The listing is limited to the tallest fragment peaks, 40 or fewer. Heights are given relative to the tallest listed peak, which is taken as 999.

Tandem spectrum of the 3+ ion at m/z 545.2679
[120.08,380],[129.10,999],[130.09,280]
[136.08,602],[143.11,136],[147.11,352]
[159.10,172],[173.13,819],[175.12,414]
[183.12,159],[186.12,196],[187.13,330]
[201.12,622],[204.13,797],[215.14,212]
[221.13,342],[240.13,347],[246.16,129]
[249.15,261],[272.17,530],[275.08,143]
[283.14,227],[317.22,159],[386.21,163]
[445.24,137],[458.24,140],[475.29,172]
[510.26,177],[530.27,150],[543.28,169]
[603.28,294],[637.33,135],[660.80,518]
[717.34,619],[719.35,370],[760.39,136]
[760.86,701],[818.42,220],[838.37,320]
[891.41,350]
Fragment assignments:
mz,ion
147.11,y1
204.13,y2
317.22,y3
475.29,y5
891.41,y9
510.26,y10 2+
603.28,y12 2+
660.80,y13 2+
717.34,y14 2+
760.86,y15 2+
201.12,b2
129.10,y1-H2O
186.12,y2-H2O
173.13,a2
Ranked matches:
1. LSLDGEKGEDDSAIGK, probability 99%
Precursor mass error: -1.5 ppm
Matched intensity: 51%
Bond coverage: 10 of 15
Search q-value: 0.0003
Neutral mass: 1632.782 Da
Stretches of unproven order: G5-E6, G8-D11, S12-A13

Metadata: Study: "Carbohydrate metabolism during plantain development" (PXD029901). This sample is of Musa AAB Group origin. Sample conditions: material: fruit pulp; extract: phenol extraction, ammonium acetate precipitation, tryptic digest. For digestion, trypsin was used. Acquisition instrument: Q Exactive.